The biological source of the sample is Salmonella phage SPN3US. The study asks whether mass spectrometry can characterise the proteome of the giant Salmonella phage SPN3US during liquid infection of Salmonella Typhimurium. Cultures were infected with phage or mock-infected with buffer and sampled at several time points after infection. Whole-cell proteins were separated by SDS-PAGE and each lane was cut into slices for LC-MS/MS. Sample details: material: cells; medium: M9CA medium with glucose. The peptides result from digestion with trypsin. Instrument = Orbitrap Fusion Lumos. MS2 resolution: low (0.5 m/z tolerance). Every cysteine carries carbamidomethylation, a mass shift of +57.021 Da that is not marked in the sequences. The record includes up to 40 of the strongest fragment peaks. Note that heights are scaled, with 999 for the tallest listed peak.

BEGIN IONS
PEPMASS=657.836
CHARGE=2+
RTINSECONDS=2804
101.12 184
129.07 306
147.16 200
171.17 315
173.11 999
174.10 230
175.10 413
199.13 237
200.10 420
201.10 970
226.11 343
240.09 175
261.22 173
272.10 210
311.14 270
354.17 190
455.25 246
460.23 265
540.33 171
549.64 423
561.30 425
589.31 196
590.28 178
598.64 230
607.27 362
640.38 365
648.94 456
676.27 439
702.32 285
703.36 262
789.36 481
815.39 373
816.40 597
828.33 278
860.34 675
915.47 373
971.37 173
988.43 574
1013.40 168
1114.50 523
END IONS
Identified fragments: 860.34 y8, 988.43 y9, 789.36 y7, 648.94 precursor-H2O^2, 676.27 y6, 561.30 y5, 175.10 y1, 607.27 y11^2, 171.17 a2, 460.23 y4, 455.25 b4, 199.13 b2, 272.10 y2-H2O, 971.37 y9-NH3
Plausible peptides:
1. TPQQALDTAVDR (near certain, 99%)
Formula: C54H91N17O21
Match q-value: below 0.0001
Residues the ladder does not order: A9-D11